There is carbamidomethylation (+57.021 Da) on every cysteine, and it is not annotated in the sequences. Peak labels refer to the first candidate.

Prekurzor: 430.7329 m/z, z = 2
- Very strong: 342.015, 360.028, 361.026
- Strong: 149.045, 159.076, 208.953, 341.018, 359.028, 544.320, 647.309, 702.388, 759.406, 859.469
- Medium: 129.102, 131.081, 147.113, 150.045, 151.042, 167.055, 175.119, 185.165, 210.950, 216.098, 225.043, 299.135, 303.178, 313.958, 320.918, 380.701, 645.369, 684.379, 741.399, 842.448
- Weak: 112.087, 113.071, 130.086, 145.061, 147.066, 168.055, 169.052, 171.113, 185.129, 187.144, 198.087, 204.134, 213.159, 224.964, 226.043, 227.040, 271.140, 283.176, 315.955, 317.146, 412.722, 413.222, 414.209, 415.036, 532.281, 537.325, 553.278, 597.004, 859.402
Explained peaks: {"y1 +R": 175.119, "y2 +Q": 303.178, "y4 +IQ": 544.320, "y5 +T": 645.369, "y6 +G": 702.388, "y7 +G": 759.406, "b2 +TG": 159.076, "b3 +G": 216.098, "b4 +T": 317.146, "y3-H2O": 413.222, "y3-NH3": 414.209, "y6-H2O": 684.379, "y7-H2O": 741.399, "b3-H2O": 198.087, "b4-H2O": 299.135, "a2": 131.081, "imm. R-NH3": 112.087}
First choice: TGGTIQQR, almost certain, 99%
PTMs: none
Molecular formula: C34H61N13O13
Theoretical neutral mass: 859.4512 Da
Precursor mass error: +0.1 ppm
Explained intensity: 24%
Cleavages seen: 6 of 7
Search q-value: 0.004
Measured neutral mass: 859.451 Da

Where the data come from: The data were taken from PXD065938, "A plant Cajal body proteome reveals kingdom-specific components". Species sampled: Nicotiana benthamiana. Conditions of this sample: material: leaf nuclear fractions and isolated Cajal bodies; extract: fluorescence-activated sorted nuclei and particles, crosslink reversed; method: label-free, Orbitrap Exploris 480, top20 HCD; pooled peak list. enzyme=trypsin. The software merged each recognised isotope cluster into one peak at charge 1.